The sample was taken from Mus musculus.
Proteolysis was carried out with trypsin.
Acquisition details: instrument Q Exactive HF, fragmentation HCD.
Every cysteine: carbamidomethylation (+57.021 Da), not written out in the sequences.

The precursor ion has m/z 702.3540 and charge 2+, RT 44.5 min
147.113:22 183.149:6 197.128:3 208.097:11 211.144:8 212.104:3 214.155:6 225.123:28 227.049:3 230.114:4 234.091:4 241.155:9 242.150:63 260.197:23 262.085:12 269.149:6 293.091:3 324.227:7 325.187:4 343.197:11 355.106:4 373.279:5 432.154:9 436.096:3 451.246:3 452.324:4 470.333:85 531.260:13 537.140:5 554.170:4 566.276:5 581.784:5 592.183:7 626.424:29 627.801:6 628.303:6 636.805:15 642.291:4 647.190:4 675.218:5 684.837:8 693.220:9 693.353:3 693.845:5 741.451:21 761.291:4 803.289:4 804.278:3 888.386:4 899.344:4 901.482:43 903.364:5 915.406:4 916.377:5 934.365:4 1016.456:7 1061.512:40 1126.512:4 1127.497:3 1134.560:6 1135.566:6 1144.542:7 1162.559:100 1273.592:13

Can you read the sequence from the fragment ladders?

The precursor at m/z 702.3540, charge 2+, has a neutral mass of 1402.693 Da.

y series, C-terminal residue first, counted from water plus a proton (19.018):
y1 147.113: +128.095 = K
y2 260.197: +113.084 = L/I
y3 373.279: +113.082 = L/I
y4 470.333: +97.054 = P
y? 626.424: +156.091 = a gap, perhaps R, or G + V
y? 741.451: +115.027 = D
y? 901.482: +160.031 = C(+57.02)
y? 1061.512: +160.030 = C(+57.02)
y? 1162.559: +101.047 = T
The last y ion falls 241.14 short of MH+, which corresponds to a gap, perhaps L/I + Q

b ladder, read from the N-terminal end, beginning with a proton (1.007):
b2 242.150: +241.143 = a gap, perhaps L/I + Q
b3 343.197: +101.047 = T

From these steps alone: [gap 241.143]TCCD[gap 156.091]PLLK. L = Leu or Ile.

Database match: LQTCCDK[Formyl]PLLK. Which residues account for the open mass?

Gap 241.143 -> LQ (241.143)
Gap 156.091 -> K[Formyl] (156.090)
The peptide's calculated mass is 1402.695 Da.

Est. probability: 90%
Annotation: y1 at 147.113; internal PL-28 at 183.149; internal PL at 211.144; internal QT-18 at 212.104; a2 at 214.155; b2-17 at 225.123; internal QT at 230.114; internal TC-28 at 234.091; b2 at 242.150; y2 at 260.197; internal TC at 262.085; internal PLL at 324.227; b3-18 at 325.187; b3 at 343.197; y3 at 373.279; internal CDK[Formyl] at 432.154; internal CCD at 436.096; y7(2+) at 451.246; y4-18 at 452.324; y4 at 470.333; y8(2+) at 531.260; internal TCCD at 537.140; y9(2+) at 581.784; internal CCDK[Formyl] at 592.183; y5 at 626.424; y10-18(2+) at 636.805; prec-18(2+) at 693.353; prec-17(2+) at 693.845; y6 at 741.451; y7 at 901.482; y8 at 1061.512; b9-18 at 1126.512; y9-18 at 1144.542; y9 at 1162.559; y10-17 at 1273.592